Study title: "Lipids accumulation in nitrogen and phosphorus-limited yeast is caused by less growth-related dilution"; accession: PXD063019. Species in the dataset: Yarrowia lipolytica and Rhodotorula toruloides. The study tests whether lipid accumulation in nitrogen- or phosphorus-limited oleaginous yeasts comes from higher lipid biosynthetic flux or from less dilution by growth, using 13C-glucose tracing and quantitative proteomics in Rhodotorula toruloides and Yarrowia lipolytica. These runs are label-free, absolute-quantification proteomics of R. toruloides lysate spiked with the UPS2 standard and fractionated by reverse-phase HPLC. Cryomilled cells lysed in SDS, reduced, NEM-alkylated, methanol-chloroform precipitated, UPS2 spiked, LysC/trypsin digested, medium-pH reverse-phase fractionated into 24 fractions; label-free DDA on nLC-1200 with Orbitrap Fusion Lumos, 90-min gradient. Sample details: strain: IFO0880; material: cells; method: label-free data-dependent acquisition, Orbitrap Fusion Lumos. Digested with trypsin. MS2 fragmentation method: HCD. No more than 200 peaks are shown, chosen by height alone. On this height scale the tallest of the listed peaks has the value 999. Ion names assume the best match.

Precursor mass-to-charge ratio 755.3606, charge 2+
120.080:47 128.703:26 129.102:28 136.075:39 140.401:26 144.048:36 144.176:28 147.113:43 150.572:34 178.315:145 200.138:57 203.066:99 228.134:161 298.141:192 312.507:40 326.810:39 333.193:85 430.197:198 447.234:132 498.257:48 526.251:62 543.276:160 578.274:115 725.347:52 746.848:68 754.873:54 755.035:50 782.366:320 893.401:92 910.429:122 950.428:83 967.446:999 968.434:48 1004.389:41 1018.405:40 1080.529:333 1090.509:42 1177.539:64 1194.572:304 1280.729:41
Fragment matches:
147.113 y1
333.193 y2
447.234 y3
578.274 y4
725.347 y5
782.366 y6
910.429 y7
967.446 y8
1080.529 y9
1194.572 y10
203.066 b2
430.197 b4
543.276 b5
1177.539 b11
129.102 y1-H2O
893.401 y7-NH3
950.428 y8-NH3
298.141 b3-H2O
526.251 b5-NH3
746.848 parent-NH3^2
200.138 int(LN-CO)
228.134 int(LN)
120.080 immonium F
Top hit: DSLNLGQGFMNWK
Est. probability: 99%
Mods: none
Error: -1.0 ppm
Explained intensity: 83%
Backbone bonds with an ion: 11 of 12
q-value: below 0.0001
Order not shown by the fragments: D1-S2